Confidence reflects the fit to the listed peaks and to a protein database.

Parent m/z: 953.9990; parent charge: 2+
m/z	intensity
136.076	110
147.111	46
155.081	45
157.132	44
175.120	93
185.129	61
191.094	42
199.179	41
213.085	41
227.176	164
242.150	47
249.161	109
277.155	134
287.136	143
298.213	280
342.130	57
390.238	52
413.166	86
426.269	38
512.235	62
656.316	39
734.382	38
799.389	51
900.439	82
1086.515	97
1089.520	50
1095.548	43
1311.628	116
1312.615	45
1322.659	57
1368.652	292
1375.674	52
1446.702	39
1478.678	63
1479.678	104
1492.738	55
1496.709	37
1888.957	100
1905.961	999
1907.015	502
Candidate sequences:
1) LLAIQGPGAWTC[+57.0215]AGGHLGK [99%]
Intensity explained: 32%
Cleavages seen: 9 of 18
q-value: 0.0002
Taxon: Streptomyces rimosus
Residues whose order the peaks leave open: P7-A9, C12-G18
Labelled peaks:
136.076	110	unknown
147.111	46	y1+
155.081	45	unknown
157.132	44	unknown
175.120	93	unknown
185.129	61	unknown
191.094	42	unknown
199.179	41	a2+
213.085	41	unknown
227.176	164	b2+
242.150	47	unknown
249.161	109	unknown
277.155	134	unknown
287.136	143	unknown
298.213	280	b3+
342.130	57	unknown
390.238	52	unknown
413.166	86	unknown
426.269	38	int(LAIQ)
512.235	62	unknown
656.316	39	y13++
734.382	38	unknown
799.389	51	y8+
900.439	82	y9+
1086.515	97	y10+
1089.520	50	unknown
1095.548	43	unknown
1311.628	116	y13+
1312.615	45	unknown
1322.659	57	b13-NH3+
1368.652	292	y14+
1375.674	52	unknown
1446.702	39	unknown
1478.678	63	unknown
1479.678	104	y15-NH3+
1492.738	55	unknown
1496.709	37	y15+
1888.957	100	unknown
1905.961	999	unknown
1907.015	502	unknown

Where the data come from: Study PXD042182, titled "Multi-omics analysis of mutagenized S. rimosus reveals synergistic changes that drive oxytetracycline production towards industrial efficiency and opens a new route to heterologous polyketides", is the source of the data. This sample is of Streptomyces rimosus subsp. rimosus origin. The sample: material: cells. Protein digestion was performed with trypsin. The instrument used was Q Exactive HF. Where isotope peaks gave a fragment's charge, it was converted to its singly charged m/z.